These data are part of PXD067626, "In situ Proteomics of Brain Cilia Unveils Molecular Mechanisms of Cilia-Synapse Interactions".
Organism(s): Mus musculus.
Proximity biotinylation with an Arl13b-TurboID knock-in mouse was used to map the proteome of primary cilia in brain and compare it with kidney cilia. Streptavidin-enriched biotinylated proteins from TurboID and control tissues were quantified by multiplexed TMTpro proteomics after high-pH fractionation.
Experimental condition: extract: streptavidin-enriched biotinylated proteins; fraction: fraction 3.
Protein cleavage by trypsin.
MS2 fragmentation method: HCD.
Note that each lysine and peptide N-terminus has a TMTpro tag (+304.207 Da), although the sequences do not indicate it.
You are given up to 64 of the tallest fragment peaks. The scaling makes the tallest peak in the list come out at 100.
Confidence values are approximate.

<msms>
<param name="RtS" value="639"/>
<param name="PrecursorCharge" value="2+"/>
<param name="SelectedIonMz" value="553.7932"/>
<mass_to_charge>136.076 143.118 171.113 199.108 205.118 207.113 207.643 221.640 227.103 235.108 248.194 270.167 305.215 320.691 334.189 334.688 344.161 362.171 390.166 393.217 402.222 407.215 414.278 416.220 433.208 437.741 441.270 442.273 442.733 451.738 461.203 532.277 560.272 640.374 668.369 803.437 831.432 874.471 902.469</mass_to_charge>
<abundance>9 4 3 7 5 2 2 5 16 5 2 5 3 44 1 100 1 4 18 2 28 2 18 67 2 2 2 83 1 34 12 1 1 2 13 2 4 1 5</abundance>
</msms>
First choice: HPEYAVS, probable
Modifications: only the fixed ones | Theoretical neutral mass: 1105.5729 Da | Mass error: -0.9 ppm | Intensity explained: 61% | Backbone bonds with an ion: 4 of 6 | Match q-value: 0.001 | Protein: Albumin (ALB, P02769) | Position in protein: 361-367 | Species: Bos taurus | Termini: one end was not made by the enzyme | Residues the ladder does not order: P2-E3, V6-S7
Ion assignments: y2 +VS (205.118); b1 +H (442.273); b3 +PE (668.369); b4 +Y (831.432); b4(2+) (416.220); b5 +A (902.469); b5(2+) (451.738); b4-H2O(2+) (407.215); b5-H2O(2+) (442.733); a1 (414.278); a3 (640.374); a4 (803.437); a5 (874.471); internal AV-CO (143.118); internal AV (171.113); internal PE-CO (199.108); internal YA-CO (207.113); internal PE (227.103); internal YA (235.108); internal PEY (390.166); internal PEYA (461.203); internal PEYAV (560.272); Y immonium (136.076); intact tag (305.215)